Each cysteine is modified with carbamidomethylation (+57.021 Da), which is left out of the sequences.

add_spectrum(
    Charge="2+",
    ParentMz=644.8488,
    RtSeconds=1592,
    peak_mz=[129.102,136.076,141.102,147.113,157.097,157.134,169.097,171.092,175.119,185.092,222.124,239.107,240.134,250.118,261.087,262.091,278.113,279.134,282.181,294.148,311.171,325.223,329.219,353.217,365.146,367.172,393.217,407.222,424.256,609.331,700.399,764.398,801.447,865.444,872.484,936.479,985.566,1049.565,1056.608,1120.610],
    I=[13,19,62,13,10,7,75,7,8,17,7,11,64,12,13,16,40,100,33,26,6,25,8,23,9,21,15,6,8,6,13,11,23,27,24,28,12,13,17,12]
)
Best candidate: APALATGNTVVM(+15.99)K (0.99)
Modified residues: oxidation on M12
Mass error: -2.0 ppm
Matched intensity: 65%
Bond coverage: 9 of 12
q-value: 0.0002
From protein: Aldehyde dehydrogenase X, mitochondrial (ALDH1B1, P30837)
Protein positions: 197-209
Measured neutral mass: 1287.683 Da
Termini: one end was not made by the enzyme
Peak assignments: 129.102 y1-H2O, 141.102 a2, 147.113 y1, 169.097 b2, 222.124 b3-H2O, 240.134 b3, 282.181 int(PAL), 294.148 y2, 325.223 a4, 329.219 y3-CH4SO, 353.217 b4, 393.217 y3, 424.256 b5, 609.331 y12^2+, 700.399 y7-CH4SO, 764.398 y7, 801.447 y8-CH4SO, 865.444 y8, 872.484 y9-CH4SO, 936.479 y9, 985.566 y10-CH4SO, 1049.565 y10, 1056.608 y11-CH4SO, 1120.610 y11

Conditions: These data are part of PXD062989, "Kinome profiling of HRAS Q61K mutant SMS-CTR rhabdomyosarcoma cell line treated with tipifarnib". This sample is of Homo sapiens origin. Sample details: strain: SMS-CTR; material: rhabdomyosarcoma cell line; genotype: HRAS Q61K mutant; extract: multiplexed kinase inhibitor bead enrichment. Proteins were proteolysed with trypsin. Mass spectrometer: Q Exactive HF. Fragmentation method: HCD.